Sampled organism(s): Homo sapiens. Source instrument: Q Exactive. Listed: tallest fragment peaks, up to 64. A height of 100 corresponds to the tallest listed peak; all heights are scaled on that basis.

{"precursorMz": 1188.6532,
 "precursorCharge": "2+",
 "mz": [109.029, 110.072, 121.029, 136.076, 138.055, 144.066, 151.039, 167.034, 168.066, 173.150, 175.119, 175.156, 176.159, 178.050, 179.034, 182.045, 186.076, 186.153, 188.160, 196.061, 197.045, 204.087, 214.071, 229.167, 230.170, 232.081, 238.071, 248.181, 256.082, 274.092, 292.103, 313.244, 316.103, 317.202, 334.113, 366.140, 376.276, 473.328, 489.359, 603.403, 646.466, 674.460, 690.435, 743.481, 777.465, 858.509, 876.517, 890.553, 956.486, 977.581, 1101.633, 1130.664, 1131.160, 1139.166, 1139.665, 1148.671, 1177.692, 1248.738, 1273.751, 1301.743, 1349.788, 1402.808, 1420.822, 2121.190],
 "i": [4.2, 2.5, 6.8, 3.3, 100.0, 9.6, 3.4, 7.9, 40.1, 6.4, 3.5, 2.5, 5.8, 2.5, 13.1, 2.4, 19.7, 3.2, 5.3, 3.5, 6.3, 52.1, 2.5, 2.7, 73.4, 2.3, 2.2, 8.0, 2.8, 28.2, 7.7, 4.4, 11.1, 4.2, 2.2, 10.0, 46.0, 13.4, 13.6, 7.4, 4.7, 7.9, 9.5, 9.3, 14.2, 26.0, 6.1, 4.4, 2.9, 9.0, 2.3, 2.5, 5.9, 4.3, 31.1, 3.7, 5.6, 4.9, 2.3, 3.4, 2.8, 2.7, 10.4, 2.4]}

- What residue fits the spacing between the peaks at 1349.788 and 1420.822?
  They sit 71.034 apart, and that matches alanine (A) (residue mass 71.037).

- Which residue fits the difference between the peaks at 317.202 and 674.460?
  A gap of 357.258 fits lysine (K) with a TMT 6/10/11-plex tag, residue mass 357.258.

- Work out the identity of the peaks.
  tag ion = 230.170 | b1 = 317.202 | y1 = 376.276 | y2 = 489.359 | y3 = 603.403 | a2 = 646.466 | b2 = 674.460 | y4 = 690.435 | b3-H3PO4 = 743.481 | y5 = 777.465 | b4-H3PO4 = 858.509 | y6 = 890.553 | b4 = 956.486 | y7 = 977.581 | b7-H3PO4 = 1101.633 | parent-H3PO4^2+ = 1139.665 | y9 = 1177.692 | y10 = 1248.738 | b9-H3PO4 = 1301.743 | y11 = 1349.788 | y12-H2O = 1402.808 | y12 = 1420.822

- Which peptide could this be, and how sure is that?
  [+229.1629]-SK[+229.1629]S[+79.9663]DATASISLSSNLK[+229.1629], probable, 95%

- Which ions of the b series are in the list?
  b1, b2 and b4.

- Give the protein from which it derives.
  Phosphatidylinositol 4-kinase beta (PI4KB, Q9UBF8), residues 275 to 290.